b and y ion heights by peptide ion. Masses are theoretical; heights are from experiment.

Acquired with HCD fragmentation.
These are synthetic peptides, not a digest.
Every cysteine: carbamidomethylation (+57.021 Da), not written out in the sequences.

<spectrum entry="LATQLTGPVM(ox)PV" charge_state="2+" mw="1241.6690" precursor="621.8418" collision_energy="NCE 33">
<mz>118.086 185.128 215.139 286.176 362.174 414.235 527.319 558.296 615.317 628.366 685.388 716.365 782.441 829.449 881.509 1028.544</mz>
<y>51 87 999 34 97 49 26 21 57 34 55 40 14 12 59 25</y>
<ion>"y1" "b2" "y2" "b3" "y3" "b4" "b5" "y5" "y6" "b6" "b7" "y7" "b8" "y8" "b9" "b10"</ion>
</spectrum>

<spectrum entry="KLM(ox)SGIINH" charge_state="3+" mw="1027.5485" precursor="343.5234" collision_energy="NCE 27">
<mz>156.077 192.106 195.114 242.186 270.120 383.204 389.222 476.254 496.288 533.275 553.309 646.359</mz>
<y>999 33 32 34 233 297 50 72 57 179 14 25</y>
<ion>"y1" "y3++" "b3++" "b2" "y2" "y3" "b3" "b4" "y4" "b5" "y5" "b6"</ion>
</spectrum>

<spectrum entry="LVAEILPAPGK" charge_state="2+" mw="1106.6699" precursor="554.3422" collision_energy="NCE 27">
<mz>147.113 213.160 284.197 301.187 413.239 469.277 526.324 582.361 695.445 824.488 895.525</mz>
<y>182 548 121 257 135 520 124 272 244 184 999</y>
<ion>"y1" "b2" "b3" "y3" "b4" "y5" "b5" "y6" "y7" "y8" "y9"</ion>
</spectrum>

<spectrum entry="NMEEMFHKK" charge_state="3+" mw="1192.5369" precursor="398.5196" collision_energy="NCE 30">
<mz>147.113 206.637 246.091 275.208 280.171 345.691 410.213 412.267 474.734 540.254 559.335 690.376 819.418 948.461</mz>
<y>660 115 126 853 222 380 539 999 486 158 867 589 365 187</y>
<ion>"y1" "y3++" "b2" "y2" "y4++" "y5++" "y6++" "y3" "y7++" "y8++" "y4" "y5" "y6" "y7"</ion>
</spectrum>

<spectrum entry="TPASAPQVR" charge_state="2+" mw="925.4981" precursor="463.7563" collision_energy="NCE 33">
<mz>175.119 199.108 250.153 270.145 285.672 329.188 357.177 364.706 413.233 428.214 499.299 570.336 657.368 728.405 825.458</mz>
<y>229 328 61 170 26 29 70 18 999 52 638 260 879 962 106</y>
<ion>"y1" "b2" "y4++" "b3" "y5++" "y6++" "b4" "y7++" "y8++" "b5" "y4" "y5" "y6" "y7" "y8"</ion>
</spectrum>

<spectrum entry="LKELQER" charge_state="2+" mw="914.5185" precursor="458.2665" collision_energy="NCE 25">
<mz>175.119 242.186 371.229 401.725 432.220 545.304 674.347 802.442</mz>
<y>105 198 62 493 59 151 999 92</y>
<ion>"y1" "b2" "b3" "y6++" "y3" "y4" "y5" "y6"</ion>
</spectrum>

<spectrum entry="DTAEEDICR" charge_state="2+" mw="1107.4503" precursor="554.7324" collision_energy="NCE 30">
<mz>175.119 217.082 288.119 335.150 417.162 446.695 448.234 563.261 692.303 821.346 892.383</mz>
<y>127 315 63 190 68 33 321 452 945 874 999</y>
<ion>"y1" "b2" "b3" "y2" "b4" "y7++" "y3" "y4" "y5" "y6" "y7"</ion>
</spectrum>

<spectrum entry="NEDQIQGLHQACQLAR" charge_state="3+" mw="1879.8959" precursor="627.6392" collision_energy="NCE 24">
<mz>175.119 244.093 246.156 359.120 487.178 487.299 492.246 548.788 577.298 600.262 617.794 641.328 647.329 697.870 718.366 761.899 819.412 846.425 883.934 983.484 1153.589</mz>
<y>20 288 8 60 68 10 99 20 264 53 7 289 42 344 30 172 999 39 60 29 25</y>
<ion>"y1" "b2" "y2" "b3" "b4" "y4" "y8++" "y9++" "y10++" "b5" "b11++" "y11++" "y5" "y12++" "y6" "y13++" "y14++" "y7" "y15++" "y8" "y10"</ion>
</spectrum>

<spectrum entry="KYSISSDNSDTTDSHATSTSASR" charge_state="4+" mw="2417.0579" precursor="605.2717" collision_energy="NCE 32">
<mz>175.119 262.151 290.160 292.166 333.188 379.198 420.220 448.211 459.225 491.727 492.282 502.741 521.268 549.241 560.255 579.314 599.765 604.262 608.300 610.779 661.303 666.346 709.348 718.816 762.332 780.385 781.373 819.354 819.848 876.867 895.416 917.444 982.448 1004.476 1097.475 1119.503</mz>
<y>45 63 45 129 106 89 251 51 181 106 329 354 158 15 326 163 24 19 284 731 999 94 552 713 403 544 589 97 60 28 169 122 24 75 30 41</y>
<ion>"y1" "y2" "b5++" "b2" "y3" "b3" "y4" "b8++" "y9++" "b9++" "b4" "y10++" "y5" "b10++" "y11++" "b5" "b11++" "b17+++" "y6" "y12++" "y13++" "b6" "y7" "y14++" "y15++" "y8" "b7" "y16++" "b15++" "y17++" "b8" "y9" "b9" "y10" "b10" "y11"</ion>
</spectrum>

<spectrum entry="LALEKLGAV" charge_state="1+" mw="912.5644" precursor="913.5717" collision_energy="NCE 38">
<mz>118.086 185.128 189.123 246.145 298.213 359.229 427.255 487.324 555.350 616.366 668.434 725.456</mz>
<y>14 999 32 23 500 33 146 184 150 31 235 80</y>
<ion>"y1" "b2" "y2" "y3" "b3" "y4" "b4" "y5" "b5" "y6" "b6" "b7"</ion>
</spectrum>

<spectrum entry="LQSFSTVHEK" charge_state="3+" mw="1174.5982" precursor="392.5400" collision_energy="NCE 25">
<mz>147.113 207.111 242.150 256.645 276.155 329.182 350.685 413.214 424.219 467.735 476.250 512.283 515.254 531.764 613.330 664.330 700.362 847.431</mz>
<y>179 935 307 31 138 93 116 365 248 467 47 221 46 164 235 61 999 88</y>
<ion>"y1" "y3++" "b2" "y4++" "y2" "b3" "y6++" "y3" "y7++" "y8++" "b4" "y4" "b9++" "y9++" "y5" "b6" "y6" "y7"</ion>
</spectrum>

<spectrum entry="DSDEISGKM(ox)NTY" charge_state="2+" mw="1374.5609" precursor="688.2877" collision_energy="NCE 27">
<mz>182.081 203.066 283.129 318.093 408.681 447.136 544.207 547.227 560.220 597.751 647.252 672.302 729.324 816.356 832.368 929.440 979.404 1058.482 1093.447 1173.509 1194.494</mz>
<y>161 124 164 299 15 837 45 34 200 162 90 60 282 999 30 295 59 47 124 39 44</y>
<ion>"y1" "b2" "y2" "b3" "y7++" "b4" "y4" "b10++" "b5" "b11++" "b6" "y5" "y6" "y7" "b8" "y8" "b9" "y9" "b10" "y10" "b11"</ion>
</spectrum>

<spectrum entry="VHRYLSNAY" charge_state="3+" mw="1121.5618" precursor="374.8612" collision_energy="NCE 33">
<mz>182.081 197.121 237.135 253.118 278.653 335.195 378.711 393.236 435.733 471.251 556.299 669.383 756.415 870.458</mz>
<y>999 17 169 37 72 224 174 130 117 28 101 94 118 223</y>
<ion>"y1" "b3++" "b2" "y2" "b4++" "b5++" "b6++" "b3" "b7++" "b8++" "b4" "b5" "b6" "b7"</ion>
</spectrum>